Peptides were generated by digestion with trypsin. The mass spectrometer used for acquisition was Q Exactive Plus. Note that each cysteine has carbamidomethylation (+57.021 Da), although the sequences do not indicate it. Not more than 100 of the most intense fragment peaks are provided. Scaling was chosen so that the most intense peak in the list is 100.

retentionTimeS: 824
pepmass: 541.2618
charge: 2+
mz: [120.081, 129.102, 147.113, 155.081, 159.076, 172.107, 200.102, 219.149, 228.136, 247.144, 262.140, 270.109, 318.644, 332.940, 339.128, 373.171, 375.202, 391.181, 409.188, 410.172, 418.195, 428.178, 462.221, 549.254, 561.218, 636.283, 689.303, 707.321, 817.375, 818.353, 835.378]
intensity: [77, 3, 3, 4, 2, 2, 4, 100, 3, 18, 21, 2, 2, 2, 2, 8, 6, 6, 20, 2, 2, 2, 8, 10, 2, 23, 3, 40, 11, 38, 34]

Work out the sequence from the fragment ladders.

The precursor appears at m/z 541.2618 with charge 2+; its neutral mass is 1080.509 Da.

y series from the C-terminal end, starting value H2O + H+ (19.018):
y1 147.113: +128.095 = K
y2 262.140: +115.027 = D
y3 391.181: +129.041 = E
y4 462.221: +71.040 = A
y5 549.254: +87.033 = S
y6 636.283: +87.029 = S
y7 707.321: +71.038 = A
y8 835.378: +128.057 = Q
Interval from the last y ion to the full peptide (MH+): 246.14 = a gap that may be F + V (this step gives no order)

Take a proton (1.007) as the start and read the b series from the N-terminus:
b2 247.144: +246.137 = a gap that may be F + V (this step gives no order)
b3 375.202: +128.058 = Q

Reading, N- to C-terminus: (246.137 Da)QASSAEDK (unresolved stretches are given as masses).

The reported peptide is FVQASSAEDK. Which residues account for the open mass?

246.137 = FV (calculated 246.137)
The peptide's calculated mass is 1080.509 Da.

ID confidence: confident, 99%
Annotated peaks: {"y1": 147.113, "y2": 262.140, "y3": 391.181, "y4": 462.221, "y5": 549.254, "y6": 636.283, "y6²⁺": 318.644, "y7": 707.321, "y8": 835.378, "y8²⁺": 418.195, "b2": 247.144, "b3": 375.202, "y1-H2O": 129.102, "y3-H2O": 373.171, "y7-H2O": 689.303, "y8-H2O": 817.375, "y8-NH3": 818.353, "y8-H2O²⁺": 409.188, "a2": 219.149, "int. AS": 159.076, "int. QA-CO": 172.107, "int. QA": 200.102, "int. VQ": 228.136, "Imm-F": 120.081}